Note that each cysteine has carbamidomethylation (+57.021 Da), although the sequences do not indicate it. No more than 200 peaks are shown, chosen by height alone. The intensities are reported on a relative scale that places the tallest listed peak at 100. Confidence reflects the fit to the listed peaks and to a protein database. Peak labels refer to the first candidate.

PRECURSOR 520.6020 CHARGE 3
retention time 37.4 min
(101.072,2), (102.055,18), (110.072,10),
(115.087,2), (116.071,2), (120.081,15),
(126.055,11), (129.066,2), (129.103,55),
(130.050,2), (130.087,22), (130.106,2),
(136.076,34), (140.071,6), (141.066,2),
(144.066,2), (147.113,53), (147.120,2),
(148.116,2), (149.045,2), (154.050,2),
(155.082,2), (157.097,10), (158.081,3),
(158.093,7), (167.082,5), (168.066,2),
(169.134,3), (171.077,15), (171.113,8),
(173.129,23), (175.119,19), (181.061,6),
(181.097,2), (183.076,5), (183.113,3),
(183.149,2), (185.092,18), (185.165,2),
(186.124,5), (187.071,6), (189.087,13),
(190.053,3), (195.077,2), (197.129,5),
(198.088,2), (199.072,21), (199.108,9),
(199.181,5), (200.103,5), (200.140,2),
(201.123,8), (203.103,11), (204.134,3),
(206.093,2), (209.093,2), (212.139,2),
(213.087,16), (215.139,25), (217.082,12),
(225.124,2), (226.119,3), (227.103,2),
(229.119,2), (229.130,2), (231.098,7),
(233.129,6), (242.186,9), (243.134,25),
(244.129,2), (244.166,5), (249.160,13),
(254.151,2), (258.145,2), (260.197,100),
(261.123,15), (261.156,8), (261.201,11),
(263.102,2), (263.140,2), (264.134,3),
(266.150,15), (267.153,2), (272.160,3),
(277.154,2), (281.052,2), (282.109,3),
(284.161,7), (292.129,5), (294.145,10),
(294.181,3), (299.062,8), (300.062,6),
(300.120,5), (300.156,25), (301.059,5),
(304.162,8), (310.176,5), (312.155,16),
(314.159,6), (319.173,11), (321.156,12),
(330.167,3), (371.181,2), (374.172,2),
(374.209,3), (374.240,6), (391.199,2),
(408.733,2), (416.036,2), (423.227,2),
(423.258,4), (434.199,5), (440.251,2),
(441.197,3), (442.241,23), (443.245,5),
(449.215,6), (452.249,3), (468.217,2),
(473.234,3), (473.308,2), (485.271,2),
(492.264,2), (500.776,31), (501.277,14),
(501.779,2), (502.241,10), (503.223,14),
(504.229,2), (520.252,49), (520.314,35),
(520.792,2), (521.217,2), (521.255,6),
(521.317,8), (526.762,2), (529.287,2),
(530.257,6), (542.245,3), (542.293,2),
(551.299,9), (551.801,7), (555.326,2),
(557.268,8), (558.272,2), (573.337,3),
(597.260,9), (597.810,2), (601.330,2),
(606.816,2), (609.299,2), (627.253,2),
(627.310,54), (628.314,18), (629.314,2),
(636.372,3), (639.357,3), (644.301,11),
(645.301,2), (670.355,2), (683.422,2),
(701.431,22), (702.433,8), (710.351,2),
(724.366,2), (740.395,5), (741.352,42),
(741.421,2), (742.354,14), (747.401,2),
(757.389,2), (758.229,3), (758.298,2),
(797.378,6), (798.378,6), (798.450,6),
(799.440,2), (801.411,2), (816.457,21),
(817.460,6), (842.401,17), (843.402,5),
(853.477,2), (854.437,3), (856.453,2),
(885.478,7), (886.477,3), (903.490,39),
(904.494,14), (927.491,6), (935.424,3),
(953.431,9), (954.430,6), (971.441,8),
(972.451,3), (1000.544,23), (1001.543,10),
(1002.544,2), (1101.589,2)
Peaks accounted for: 102.055 a1 | 129.103 y1-H2O | 130.087 y1-NH3 | 130.106 y1-H2O iso1 | 147.113 y1 | 148.116 y1 iso1 | 189.087 a2 | 199.072 b2-H2O | 217.082 b2 | 242.186 y2-H2O | 260.197 y2 | 261.201 y2 iso1 | 282.109 internal PSN(+0.98)-H2O | 300.120 internal PSN(+0.98) | 312.155 b3-H2O | 330.167 b3 | 408.733 y7++ | 441.197 b4-H2O | 442.241 internal N(+0.98)GRI | 443.245 internal N(+0.98)GRI iso1 | 452.249 y8++ | 492.264 y9-NH3++ | 500.776 y9++ | 501.277 y9++ iso1 | 501.779 y9++ iso2 | 542.245 b5-H2O | 542.293 y10-H2O++ | 551.299 y10++ | 551.801 y10++ iso1 | 606.816 y11-H2O++ | 683.422 y6-H2O | 701.431 y6 | 702.433 y6 iso1 | 798.450 y7-H2O | 799.440 y7-NH3 | 816.457 y7 | 817.460 y7 iso1 | 885.478 y8-H2O | 886.477 y8-H2O iso1 | 903.490 y8 | 904.494 y8 iso1 | 1000.544 y9 | 1001.543 y9 iso1 | 1002.544 y9 iso2 | 1101.589 y10
Putative IDs:
- ESLETPSN(+0.98)GRIDIK 99%
Modified residues: deamidation on N8; Matched intensity: 37%; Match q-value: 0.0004; Protein match: Sterol O-acyltransferase 1 (SOAT1, P35610); Position in protein: 32-45; Precursor neutral mass: 1558.784 Da

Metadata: Sample details: material: SDS-PAGE gel band of immunoprecipitate; treatment: immunoprecipitation with monoclonal antibody; extract: antibody pull-down, in-gel digest. Cleaved with trypsin. Dissociation method: HCD.